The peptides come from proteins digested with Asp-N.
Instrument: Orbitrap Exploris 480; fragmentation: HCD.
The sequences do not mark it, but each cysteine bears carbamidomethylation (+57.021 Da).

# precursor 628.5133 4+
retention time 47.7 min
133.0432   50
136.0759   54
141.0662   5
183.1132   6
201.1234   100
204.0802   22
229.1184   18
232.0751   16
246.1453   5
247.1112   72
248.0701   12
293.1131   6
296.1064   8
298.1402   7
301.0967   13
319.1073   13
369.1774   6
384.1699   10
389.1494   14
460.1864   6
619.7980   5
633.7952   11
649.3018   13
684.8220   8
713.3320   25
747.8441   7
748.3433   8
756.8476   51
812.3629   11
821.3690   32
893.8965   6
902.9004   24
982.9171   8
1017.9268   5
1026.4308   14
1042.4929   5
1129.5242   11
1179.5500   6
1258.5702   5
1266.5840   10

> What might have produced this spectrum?
DLCASCYESGATTTRHTTDHPM
Confidence: confident, 99%
Competing matches: none in contention

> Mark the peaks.
y2	247.1112
y3	384.1699
y11 2+	649.3018
y12 2+	684.8220
y13 2+	713.3320
y14 2+	756.8476
y15 2+	821.3690
y16 2+	902.9004
y17 2+	982.9171
y18 2+	1026.4308
b2	229.1184
b3	389.1494
b4	460.1864
y14-H2O 2+	747.8441
y15-H2O 2+	812.3629
y16-H2O 2+	893.8965
y18-NH3 2+	1017.9268
a2	201.1234
int. CA-CO	204.0802
int. CA	232.0751
int. SC	248.0701
int. YE	293.1131
int. CAS-H2O	301.0967
int. CAS	319.1073
imm C(cam)	133.0432
imm Y	136.0759
y14-H2O 2+ isotope	748.3433

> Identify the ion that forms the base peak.
mz=201.1234; ion=a2; description=the first 2 residues (DL), charge 1+, minus CO

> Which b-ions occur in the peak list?
b2, b3 and b4.

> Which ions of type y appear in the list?
y2, y3, y11, y12, y13, y14, y15, y16, y17 and y18.

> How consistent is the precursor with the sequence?
From the calculated m/z, 628.5138, an error of -0.8 ppm follows.